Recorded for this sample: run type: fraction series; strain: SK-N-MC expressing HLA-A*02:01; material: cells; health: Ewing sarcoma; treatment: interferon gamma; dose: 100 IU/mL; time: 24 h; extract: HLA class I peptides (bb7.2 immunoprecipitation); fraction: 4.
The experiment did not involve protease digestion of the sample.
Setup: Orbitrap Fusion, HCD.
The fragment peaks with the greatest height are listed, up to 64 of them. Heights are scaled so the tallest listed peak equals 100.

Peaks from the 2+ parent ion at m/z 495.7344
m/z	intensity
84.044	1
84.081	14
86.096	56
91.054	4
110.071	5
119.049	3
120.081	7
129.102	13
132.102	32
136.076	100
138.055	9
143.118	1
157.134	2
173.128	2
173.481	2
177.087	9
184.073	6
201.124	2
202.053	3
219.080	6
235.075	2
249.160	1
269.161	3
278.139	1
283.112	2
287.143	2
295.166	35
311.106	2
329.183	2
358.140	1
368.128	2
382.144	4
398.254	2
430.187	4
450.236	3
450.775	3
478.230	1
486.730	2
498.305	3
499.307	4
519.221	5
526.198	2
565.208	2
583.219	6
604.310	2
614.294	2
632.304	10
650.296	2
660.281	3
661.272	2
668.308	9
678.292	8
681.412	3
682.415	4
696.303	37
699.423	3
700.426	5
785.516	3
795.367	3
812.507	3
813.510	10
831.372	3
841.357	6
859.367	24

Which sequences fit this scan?
AM[Oxidation]YGSGIYL [almost certain, 99%]

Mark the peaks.
m/z 132.102: y1
m/z 295.166: y2
m/z 219.080: b2
m/z 382.144: b3
m/z 526.198: b5
m/z 583.219: b6
m/z 696.303: b7
m/z 859.367: b8
m/z 519.221: b6-64
m/z 565.208: b6-18
m/z 632.304: b7-64
m/z 678.292: b7-18
m/z 795.367: b8-64
m/z 841.357: b8-18
m/z 668.308: a7
m/z 831.372: a8
m/z 486.730: precursor-18^2
m/z 283.112: internal-M[Oxidation]Y-28
m/z 311.106: internal-M[Oxidation]Y
m/z 368.128: internal-M[Oxidation]YG
m/z 86.096: immonium L/I
m/z 136.076: immonium Y

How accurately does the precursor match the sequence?
With a calculated m/z of 495.7337, the error comes to +1.4 ppm.

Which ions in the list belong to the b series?
b2, b3, b5, b6, b7 and b8.